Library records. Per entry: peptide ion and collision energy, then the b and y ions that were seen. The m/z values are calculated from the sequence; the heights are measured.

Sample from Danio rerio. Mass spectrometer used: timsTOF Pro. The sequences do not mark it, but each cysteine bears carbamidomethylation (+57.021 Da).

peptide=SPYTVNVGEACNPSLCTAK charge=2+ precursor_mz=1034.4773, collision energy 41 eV
348.1554 = 0.911 [b3]
449.2031 = 0.179 [b4]
479.2282 = 1.000 [y4]
548.2715 = 0.339 [b5]
592.3123 = 0.786 [y5]
662.3144 = 0.625 [b6]
761.3828 = 0.482 [b7]
776.3971 = 0.929 [y7]
818.4043 = 0.411 [b8]
947.4469 = 0.447 [b9]
1050.4707 = 0.589 [y9]
1121.5078 = 0.482 [y10]
1178.5146 = 0.214 [b11]
1307.5719 = 0.393 [y12]
1520.6832 = 0.375 [y14]
1619.7516 = 0.161 [y15]

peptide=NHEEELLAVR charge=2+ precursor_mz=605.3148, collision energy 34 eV
252.1091 = 0.460 [b2]
274.1874 = 0.274 [y2]
345.2245 = 0.691 [y3]
381.1517 = 0.589 [b3]
458.3085 = 0.449 [y4]
510.1943 = 0.232 [b4]
571.3926 = 0.330 [y5]
639.2369 = 0.218 [b5]
700.4352 = 0.684 [y6]
752.3210 = 0.242 [b6]
829.4778 = 1.000 [y7]
865.4050 = 0.035 [b7]
936.4421 = 0.077 [b8]
958.5204 = 0.930 [y8]
1095.5793 = 0.039 [y9]

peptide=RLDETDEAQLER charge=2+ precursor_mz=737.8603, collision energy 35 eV
270.1924 = 0.269 [b2]
385.2194 = 0.846 [b3]
417.2456 = 0.577 [y3]
514.2620 = 0.308 [b4]
545.3042 = 0.474 [y4]
615.3097 = 0.256 [b5]
616.3413 = 0.641 [y5]
730.3366 = 1.000 [b6]
745.3839 = 0.731 [y6]
859.3792 = 0.372 [b7]
860.4108 = 0.141 [y7]
930.4163 = 0.308 [b8]
961.4585 = 0.115 [y8]
1058.4749 = 0.128 [b9]
1090.5011 = 0.244 [y9]
1171.5590 = 0.680 [b10]

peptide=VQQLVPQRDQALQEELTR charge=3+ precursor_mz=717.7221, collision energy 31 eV
228.1343 = 0.564 [b2]
276.1666 = 0.287 [y2]
356.1928 = 1.000 [b3]
389.2507 = 0.532 [y3]
469.2769 = 0.213 [b4]
475.2825 = 0.660 [b8 2+]
518.2933 = 0.213 [y4]
568.3453 = 0.117 [b5]
647.3359 = 0.447 [y5]
679.8548 = 0.511 [y11 2+]
688.8859 = 0.287 [b12 2+]
752.9152 = 0.724 [b13 2+]
775.3945 = 0.096 [y6]
792.4105 = 0.426 [y13 2+]
793.4567 = 0.330 [b7]
841.9446 = 0.532 [y14 2+]
898.4867 = 0.575 [y15 2+]
959.5156 = 0.106 [y8]
962.5160 = 0.734 [y16 2+]
1026.5453 = 0.511 [y17 2+]

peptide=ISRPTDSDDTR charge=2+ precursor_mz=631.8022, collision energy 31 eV
276.1666 = 0.355 [y2]
357.2245 = 0.297 [b3]
391.1936 = 0.413 [y3]
506.2205 = 0.232 [y4]
593.2526 = 0.536 [y5]
670.3519 = 0.398 [b6]
708.2795 = 0.326 [y6]
757.3839 = 0.181 [b7]
809.3271 = 0.326 [y7]
872.4108 = 0.377 [b8]
906.3799 = 0.297 [y8]
987.4378 = 1.000 [b9]
1149.5131 = 0.072 [y10]

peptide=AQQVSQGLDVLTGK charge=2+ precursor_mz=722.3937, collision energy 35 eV
200.1030 = 0.486 [b2]
305.1819 = 0.409 [y3]
328.1616 = 0.095 [b3]
418.2660 = 0.219 [y4]
427.2299 = 0.257 [b4]
514.2620 = 0.105 [b5]
517.3344 = 0.286 [y5]
632.3614 = 0.867 [y6]
642.3206 = 0.105 [b6]
699.3420 = 0.543 [b7]
745.4454 = 0.324 [y7]
802.4669 = 1.000 [y8]
812.4261 = 0.209 [b8]
927.4531 = 0.381 [b9]
930.5255 = 0.438 [y9]
1017.5575 = 0.314 [y10]
1026.5215 = 0.248 [b10]
1116.6260 = 0.219 [y11]
1139.6055 = 0.105 [b11]
1240.6532 = 0.086 [b12]
1244.6844 = 0.267 [y12]

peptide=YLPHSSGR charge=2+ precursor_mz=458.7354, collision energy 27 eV
277.1547 = 0.142 [b2]
319.1725 = 0.208 [y3]
374.2074 = 0.217 [b3]
406.2045 = 1.000 [y4]
511.2664 = 0.188 [b4]
543.2634 = 0.171 [y5]
598.2984 = 0.192 [b5]
640.3162 = 0.450 [y6]
685.3304 = 0.038 [b6]
753.4002 = 0.042 [y7]

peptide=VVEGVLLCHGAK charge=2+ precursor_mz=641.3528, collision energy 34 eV
275.1714 = 0.694 [y3]
328.1867 = 1.000 [b3]
385.2082 = 0.551 [b4]
412.2303 = 0.428 [y4]
572.2609 = 0.184 [y5]
685.3450 = 0.510 [y6]
798.4291 = 0.469 [y7]
897.4975 = 0.204 [y8]
954.5189 = 0.428 [y9]
1083.5615 = 0.592 [y10]

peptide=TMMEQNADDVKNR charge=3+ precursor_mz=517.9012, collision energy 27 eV
209.1321 = 0.417 [y3 2+]
233.0954 = 0.328 [b2]
258.6663 = 0.367 [y4 2+]
289.1619 = 0.233 [y2]
316.1797 = 0.322 [y5 2+]
364.1359 = 0.056 [b3]
373.6932 = 0.406 [y6 2+]
409.2118 = 0.333 [y7 2+]
417.2568 = 0.583 [y3]
466.2332 = 0.389 [y8 2+]
493.1785 = 0.050 [b4]
516.3253 = 1.000 [y4]
530.2625 = 0.306 [y9 2+]
594.7838 = 0.650 [y10 2+]
621.2371 = 0.250 [b5]
631.3522 = 0.500 [y5]
660.3041 = 0.511 [y11 2+]
725.8243 = 0.217 [y12 2+]
735.2800 = 0.156 [b6]
746.3792 = 0.433 [y6]
806.3171 = 0.117 [b7]
817.4163 = 0.661 [y7]
931.4592 = 0.400 [y8]
1059.5177 = 0.250 [y9]
1188.5603 = 0.111 [y10]

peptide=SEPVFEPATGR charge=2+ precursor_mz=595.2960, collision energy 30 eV
217.0819 = 0.180 [b2]
314.1347 = 0.212 [b3]
333.1881 = 0.206 [y3]
404.2252 = 0.124 [y4]
413.2031 = 0.206 [b4]
501.2780 = 1.000 [y5]
560.2715 = 0.029 [b5]
630.3206 = 0.435 [y6]
689.3141 = 0.065 [b6]
777.3890 = 0.683 [y7]
857.4039 = 0.111 [b8]
876.4574 = 0.225 [y8]
973.5101 = 0.157 [y9]

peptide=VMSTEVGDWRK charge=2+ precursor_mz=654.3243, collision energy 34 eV
231.1162 = 0.238 [b2]
303.2139 = 0.126 [y2]
318.1482 = 0.231 [b3]
489.2932 = 0.581 [y3]
548.2385 = 0.273 [b5]
604.3202 = 0.105 [y4]
647.3069 = 0.154 [b6]
661.3416 = 1.000 [y5]
760.4100 = 0.224 [y6]
819.3553 = 0.126 [b8]
889.4526 = 0.238 [y7]
990.5003 = 0.112 [y8]
1077.5323 = 0.560 [y9]
1161.5358 = 0.063 [b10]
1208.5729 = 0.063 [y10]